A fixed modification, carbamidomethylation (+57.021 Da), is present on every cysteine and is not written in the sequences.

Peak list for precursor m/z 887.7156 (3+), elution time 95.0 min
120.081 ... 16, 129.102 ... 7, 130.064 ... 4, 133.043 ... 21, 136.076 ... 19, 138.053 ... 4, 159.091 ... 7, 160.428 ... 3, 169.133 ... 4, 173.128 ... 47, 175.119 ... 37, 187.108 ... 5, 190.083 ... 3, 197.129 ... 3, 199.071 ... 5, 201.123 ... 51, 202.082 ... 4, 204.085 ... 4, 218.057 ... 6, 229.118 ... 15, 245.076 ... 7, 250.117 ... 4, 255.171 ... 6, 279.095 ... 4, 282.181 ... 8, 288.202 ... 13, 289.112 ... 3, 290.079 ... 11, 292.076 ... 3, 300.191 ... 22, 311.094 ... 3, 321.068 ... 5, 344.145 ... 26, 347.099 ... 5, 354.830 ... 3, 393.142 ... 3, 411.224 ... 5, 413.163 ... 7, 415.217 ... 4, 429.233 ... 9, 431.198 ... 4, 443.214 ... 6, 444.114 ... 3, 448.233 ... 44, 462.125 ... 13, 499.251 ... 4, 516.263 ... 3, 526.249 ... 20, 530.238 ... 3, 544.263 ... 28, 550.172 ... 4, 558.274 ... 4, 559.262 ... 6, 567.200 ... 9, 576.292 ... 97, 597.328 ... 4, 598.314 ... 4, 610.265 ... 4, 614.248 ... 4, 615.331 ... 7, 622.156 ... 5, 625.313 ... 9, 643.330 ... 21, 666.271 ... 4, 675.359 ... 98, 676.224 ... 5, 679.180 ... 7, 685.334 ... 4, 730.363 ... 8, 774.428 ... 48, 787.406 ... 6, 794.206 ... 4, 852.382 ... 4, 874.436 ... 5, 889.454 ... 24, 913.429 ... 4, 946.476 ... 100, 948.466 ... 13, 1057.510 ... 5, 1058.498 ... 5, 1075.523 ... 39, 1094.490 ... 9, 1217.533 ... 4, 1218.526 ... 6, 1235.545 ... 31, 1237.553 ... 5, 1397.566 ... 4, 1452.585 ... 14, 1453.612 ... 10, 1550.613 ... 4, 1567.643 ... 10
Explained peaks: 946.48: y8, 675.36: y5, 576.29: y4, 201.12: b2, 774.43: y6, 173.13: a2, 448.23: y3, 1075.52: y9, 175.12: y1, 1235.55: y10, 544.26: b5, 344.15: int. VED, 889.45: y7, 300.19: b3, 643.33: b6, 133.04: imm. C(cam), 526.25: b5-H2O, 136.08: imm. Y, 229.12: int. VE, 1452.59: y12, 462.13: int. CEGD, 288.20: y2, 290.08: int. CE, 1567.64: y13, 625.31: b6-H2O, 1094.49: b10, 429.23: b4, 282.18: b3-H2O, 730.36: b7, 245.08: int. ED, 615.33: a6, 559.26: y4-NH3, 1218.53: y10-NH3, 218.06: int. GC, 443.21: int. VEDV, 187.11: int. VS, 411.22: b4-H2O, 1058.50: y9-NH3, 347.10: int. CEG, 321.07: int. CC, 1057.51: y9-H2O, 1550.61: y13-NH3, 279.10: int. YD, 1217.53: y10-H2O, 202.08: int. SN, 913.43: b9-H2O, 289.11: int. SSN, 516.26: a5, 393.14: int. NYD
Proposed sequence: SLVEDVSSNYDGCCEGDVVQCIR, 99%
Modified residues: only the fixed ones
Chemical formula: C106H169N31O43S3
Calculated monoisotopic mass: 2660.1153 Da
Precursor error: +3.6 ppm
Intensity explained: 82%
Bond coverage: 18 of 22
Observed mass: 2660.125 Da
Specificity: one end was not made by the enzyme
Residues the ladder does not order: S1-L2, S8-Y10, G12-C13

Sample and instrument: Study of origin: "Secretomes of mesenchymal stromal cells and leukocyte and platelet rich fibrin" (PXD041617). The sample under study is from Homo sapiens. Sample details: material: L-PRF conditioned medium; extract: conditioned medium, 3 kDa ultrafiltration. Digestion enzyme: trypsin. Instrument = LTQ Orbitrap Elite; fragmentation = HCD.